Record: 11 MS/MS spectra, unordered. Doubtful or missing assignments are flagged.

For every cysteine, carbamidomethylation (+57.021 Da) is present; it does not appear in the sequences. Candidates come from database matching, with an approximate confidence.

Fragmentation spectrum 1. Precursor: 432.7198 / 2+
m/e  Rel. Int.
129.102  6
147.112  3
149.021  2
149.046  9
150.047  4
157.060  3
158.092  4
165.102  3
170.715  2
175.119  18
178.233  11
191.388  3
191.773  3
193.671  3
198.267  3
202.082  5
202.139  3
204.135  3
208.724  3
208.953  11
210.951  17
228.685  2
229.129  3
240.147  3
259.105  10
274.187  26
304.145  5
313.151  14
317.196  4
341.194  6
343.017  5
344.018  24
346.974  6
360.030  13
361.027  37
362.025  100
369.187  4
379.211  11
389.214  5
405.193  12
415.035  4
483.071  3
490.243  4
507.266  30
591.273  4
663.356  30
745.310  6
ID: SNGVQGFR (confidence 65%); else other (confidence 35%)
Labelled peaks:
* 175.119 = y1+
* 379.211 = y3+
* 507.266 = y4+
* 663.356 = y6+
* 202.082 = b2+
* 259.105 = b3+
* 158.092 = y1-NH3+
* 490.243 = y4-NH3+

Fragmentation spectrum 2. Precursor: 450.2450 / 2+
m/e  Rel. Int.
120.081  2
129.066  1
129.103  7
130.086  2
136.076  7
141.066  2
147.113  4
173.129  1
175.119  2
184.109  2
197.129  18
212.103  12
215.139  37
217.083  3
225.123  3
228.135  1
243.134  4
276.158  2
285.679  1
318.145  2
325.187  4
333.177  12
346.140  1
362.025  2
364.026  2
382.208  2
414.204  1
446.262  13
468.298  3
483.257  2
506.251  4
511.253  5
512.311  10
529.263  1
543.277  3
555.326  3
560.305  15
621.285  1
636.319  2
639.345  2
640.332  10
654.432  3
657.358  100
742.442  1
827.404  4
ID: ELPNLGEK (confidence 98%)
Elemental formula: C39H66N10O14
Calculated mass: 898.4760 Da
Share of listed intensity explained: 75%
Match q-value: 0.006
Labelled peaks:
* 147.113 = y1+
* 276.158 = y2+
* 333.177 = y3+
* 446.262 = y4+
* 560.305 = y5+
* 657.358 = y6+
* 243.134 = b2+
* 129.103 = y1-H2O+
* 130.086 = y1-NH3+
* 543.277 = y5-NH3+
* 639.345 = y6-H2O+
* 640.332 = y6-NH3+
* 225.123 = b2-H2O+
* 215.139 = a2+
* 184.109 = internal PN-CO
* 212.103 = internal PN
* 228.135 = internal NL
* 325.187 = internal LPN
* 382.208 = internal PNLG
* 511.253 = internal PNLGE

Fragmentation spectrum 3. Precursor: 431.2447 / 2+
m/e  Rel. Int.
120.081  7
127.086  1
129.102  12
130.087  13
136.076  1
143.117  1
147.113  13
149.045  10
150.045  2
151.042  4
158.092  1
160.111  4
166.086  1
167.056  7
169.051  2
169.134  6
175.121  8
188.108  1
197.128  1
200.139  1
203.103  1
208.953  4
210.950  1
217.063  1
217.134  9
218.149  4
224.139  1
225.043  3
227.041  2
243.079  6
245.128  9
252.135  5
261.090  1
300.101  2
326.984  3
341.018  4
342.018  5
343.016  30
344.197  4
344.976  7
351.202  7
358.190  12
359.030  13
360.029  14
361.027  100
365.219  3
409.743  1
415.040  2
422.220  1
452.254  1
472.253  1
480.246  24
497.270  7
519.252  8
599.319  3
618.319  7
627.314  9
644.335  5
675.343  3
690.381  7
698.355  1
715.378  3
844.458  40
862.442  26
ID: unidentified

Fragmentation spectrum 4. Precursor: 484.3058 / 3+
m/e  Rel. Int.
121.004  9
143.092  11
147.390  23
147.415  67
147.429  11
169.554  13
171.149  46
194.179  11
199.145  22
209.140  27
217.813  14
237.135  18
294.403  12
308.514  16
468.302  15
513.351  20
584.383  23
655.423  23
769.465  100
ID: IAIVTLAAFYLKK (confidence 35%); else other (confidence 65%)
Labelled peaks:
* 769.465 = y6+

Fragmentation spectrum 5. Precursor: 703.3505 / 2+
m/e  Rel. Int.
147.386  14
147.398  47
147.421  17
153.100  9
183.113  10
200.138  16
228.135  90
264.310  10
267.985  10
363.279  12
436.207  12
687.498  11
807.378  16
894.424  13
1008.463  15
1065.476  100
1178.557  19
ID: LNLNKNSCMSPK (confidence 60%); else other (confidence 40%)
Labelled peaks:
* 1065.476 = y9+
* 1178.557 = y10+
* 228.135 = b2+
* 200.138 = a2+

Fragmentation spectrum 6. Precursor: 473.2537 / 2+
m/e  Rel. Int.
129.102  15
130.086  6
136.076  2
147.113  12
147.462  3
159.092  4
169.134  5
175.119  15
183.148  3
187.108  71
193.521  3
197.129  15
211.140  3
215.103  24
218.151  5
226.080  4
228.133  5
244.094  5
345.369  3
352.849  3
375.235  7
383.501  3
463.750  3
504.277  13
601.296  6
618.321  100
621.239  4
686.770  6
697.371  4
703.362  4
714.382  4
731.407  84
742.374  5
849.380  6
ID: DVINESLR (confidence 90%)
Elemental formula: C39H68N12O15
Calculated mass: 944.4927 Da
Share of listed intensity explained: 74%
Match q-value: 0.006
Taxon: Trichoplusia ni
Labelled peaks:
* 175.119 = y1+
* 375.235 = y3+
* 504.277 = y4+
* 618.321 = y5+
* 731.407 = y6+
* 215.103 = b2+
* 601.296 = y5-NH3+
* 714.382 = y6-NH3+
* 187.108 = a2+
* 226.080 = internal NE-H2O
* 228.133 = internal IN
* 244.094 = internal NE

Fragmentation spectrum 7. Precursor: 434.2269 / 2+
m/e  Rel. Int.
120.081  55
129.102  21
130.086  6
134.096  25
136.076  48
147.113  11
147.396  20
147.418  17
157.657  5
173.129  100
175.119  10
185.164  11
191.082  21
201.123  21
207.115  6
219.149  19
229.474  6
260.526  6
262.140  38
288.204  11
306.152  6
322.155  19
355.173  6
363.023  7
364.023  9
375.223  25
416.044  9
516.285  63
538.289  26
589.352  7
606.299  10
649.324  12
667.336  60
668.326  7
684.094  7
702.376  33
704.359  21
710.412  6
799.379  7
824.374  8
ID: SIEYLDK (confidence 45%); else SLEYLDK (confidence 45%)
I/L variants: identical fragment masses.
Labelled peaks, taking the likeliest candidate:
* 147.113 = y1+
* 262.140 = y2+
* 375.223 = y3+
* 538.289 = y4+
* 667.336 = y5+
* 201.123 = b2+
* 129.102 = y1-H2O+
* 130.086 = y1-NH3+
* 649.324 = y5-H2O+
* 173.129 = a2+
* 136.076 = Imm-Y

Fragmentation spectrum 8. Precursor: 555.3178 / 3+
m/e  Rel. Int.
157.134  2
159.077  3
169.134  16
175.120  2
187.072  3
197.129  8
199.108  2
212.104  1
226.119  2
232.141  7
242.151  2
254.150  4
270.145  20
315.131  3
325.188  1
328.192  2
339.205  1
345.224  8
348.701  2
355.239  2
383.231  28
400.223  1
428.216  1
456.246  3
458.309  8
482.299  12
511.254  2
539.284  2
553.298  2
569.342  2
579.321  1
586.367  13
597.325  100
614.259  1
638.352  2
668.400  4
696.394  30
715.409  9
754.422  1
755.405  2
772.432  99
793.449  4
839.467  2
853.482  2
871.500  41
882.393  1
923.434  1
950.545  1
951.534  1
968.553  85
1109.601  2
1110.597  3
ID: not identified

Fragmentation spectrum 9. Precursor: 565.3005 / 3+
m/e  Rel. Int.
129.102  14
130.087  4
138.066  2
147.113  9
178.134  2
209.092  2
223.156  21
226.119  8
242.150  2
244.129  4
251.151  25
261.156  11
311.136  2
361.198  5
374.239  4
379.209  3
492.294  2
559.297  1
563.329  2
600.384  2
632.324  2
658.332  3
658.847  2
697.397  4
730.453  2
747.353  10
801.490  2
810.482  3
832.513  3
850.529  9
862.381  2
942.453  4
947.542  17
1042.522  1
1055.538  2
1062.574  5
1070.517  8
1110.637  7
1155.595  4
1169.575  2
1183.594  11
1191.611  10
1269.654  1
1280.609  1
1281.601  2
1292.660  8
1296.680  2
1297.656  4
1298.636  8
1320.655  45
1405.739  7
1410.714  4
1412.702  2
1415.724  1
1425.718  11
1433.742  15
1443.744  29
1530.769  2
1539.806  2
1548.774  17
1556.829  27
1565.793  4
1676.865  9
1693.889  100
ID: KHFGPDTPPITELNK (confidence 30%); else other (confidence 70%)
Labelled peaks:
* 147.113 = y1+
* 261.156 = y2+
* 374.239 = y3+
* 1565.793 = y14+
* 1191.611 = b11+
* 1320.655 = b12+
* 1433.742 = b13+
* 129.102 = y1-H2O+
* 130.087 = y1-NH3+
* 244.129 = y2-NH3+
* 1410.714 = y13-H2O+
* 1548.774 = y14-NH3+
* 1415.724 = b13-H2O+
* 1530.769 = b14-NH3+
* 1292.660 = a12+
* 1405.739 = a13+
* 559.297 = prec-H2O+++
* 1693.889 = prec+

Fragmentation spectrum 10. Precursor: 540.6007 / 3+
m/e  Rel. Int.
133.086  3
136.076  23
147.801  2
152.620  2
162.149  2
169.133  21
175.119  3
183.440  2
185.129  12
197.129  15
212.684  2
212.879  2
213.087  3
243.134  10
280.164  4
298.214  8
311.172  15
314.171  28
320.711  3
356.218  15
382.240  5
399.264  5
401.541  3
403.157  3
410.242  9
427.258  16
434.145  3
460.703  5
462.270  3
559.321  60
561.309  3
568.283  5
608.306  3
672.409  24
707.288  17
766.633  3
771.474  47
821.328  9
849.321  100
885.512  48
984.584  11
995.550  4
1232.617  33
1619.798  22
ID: unknown

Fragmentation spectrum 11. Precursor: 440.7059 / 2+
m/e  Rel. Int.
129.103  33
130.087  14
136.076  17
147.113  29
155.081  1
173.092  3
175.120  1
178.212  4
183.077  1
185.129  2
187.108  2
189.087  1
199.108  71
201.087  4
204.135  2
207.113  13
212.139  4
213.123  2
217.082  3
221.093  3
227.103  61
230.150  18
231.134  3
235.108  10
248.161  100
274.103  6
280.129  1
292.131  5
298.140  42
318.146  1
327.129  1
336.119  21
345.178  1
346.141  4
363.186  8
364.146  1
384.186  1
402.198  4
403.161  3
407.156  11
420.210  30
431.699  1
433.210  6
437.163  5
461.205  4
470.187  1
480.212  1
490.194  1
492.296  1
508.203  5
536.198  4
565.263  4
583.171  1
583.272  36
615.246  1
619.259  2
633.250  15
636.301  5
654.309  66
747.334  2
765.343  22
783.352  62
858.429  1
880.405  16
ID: unidentified

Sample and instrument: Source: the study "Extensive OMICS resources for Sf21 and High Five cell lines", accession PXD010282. Organisms in this study: Spodoptera frugiperda and Trichoplusia ni. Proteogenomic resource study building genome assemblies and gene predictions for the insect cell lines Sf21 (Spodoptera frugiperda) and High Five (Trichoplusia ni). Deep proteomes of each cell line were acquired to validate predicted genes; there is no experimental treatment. For digestion, trypsin was used. Fragment m/z values are singly charged equivalents where a charge could be assigned, and as recorded otherwise.